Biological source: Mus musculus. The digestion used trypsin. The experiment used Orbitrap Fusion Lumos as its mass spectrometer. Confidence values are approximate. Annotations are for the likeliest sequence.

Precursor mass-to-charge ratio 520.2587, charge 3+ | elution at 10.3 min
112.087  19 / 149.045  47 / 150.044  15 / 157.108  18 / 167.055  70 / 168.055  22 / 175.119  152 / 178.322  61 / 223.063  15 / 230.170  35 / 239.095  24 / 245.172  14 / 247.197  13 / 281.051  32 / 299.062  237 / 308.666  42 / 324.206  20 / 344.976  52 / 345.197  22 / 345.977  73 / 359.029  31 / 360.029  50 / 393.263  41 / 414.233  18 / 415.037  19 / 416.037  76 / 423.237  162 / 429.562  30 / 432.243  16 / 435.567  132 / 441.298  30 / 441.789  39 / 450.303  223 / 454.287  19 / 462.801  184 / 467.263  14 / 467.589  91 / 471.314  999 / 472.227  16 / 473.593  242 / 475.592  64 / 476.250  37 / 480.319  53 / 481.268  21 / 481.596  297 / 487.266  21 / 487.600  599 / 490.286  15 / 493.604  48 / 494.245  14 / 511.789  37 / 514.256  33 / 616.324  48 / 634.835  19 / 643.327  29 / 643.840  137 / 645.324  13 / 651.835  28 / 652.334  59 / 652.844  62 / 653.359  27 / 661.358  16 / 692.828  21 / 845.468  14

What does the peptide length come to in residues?
Its length is 8 residues.

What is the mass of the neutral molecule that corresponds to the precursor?
Applying (m/z − 1.00728) × 3 yields 1557.754 Da.

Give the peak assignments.
precursor-H3PO4+++ (487.600), y5-H3PO4++ (423.237), y1 (175.119), b7-H3PO4++ (643.840), b3 (616.324), b3++ (308.666), intact tag (230.170), precursor-H2O+++ (514.256), b1 (345.197), b7++ (692.828), y3++ (324.206), imm(R-NH3) (112.087), y1-H2O (157.108), y5++ (472.227), y5-H3PO4 (845.468)

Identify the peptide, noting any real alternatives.
[TMT6plex]-DRDS[Phospho]EK[TMT6plex]DR
Match confidence: 90%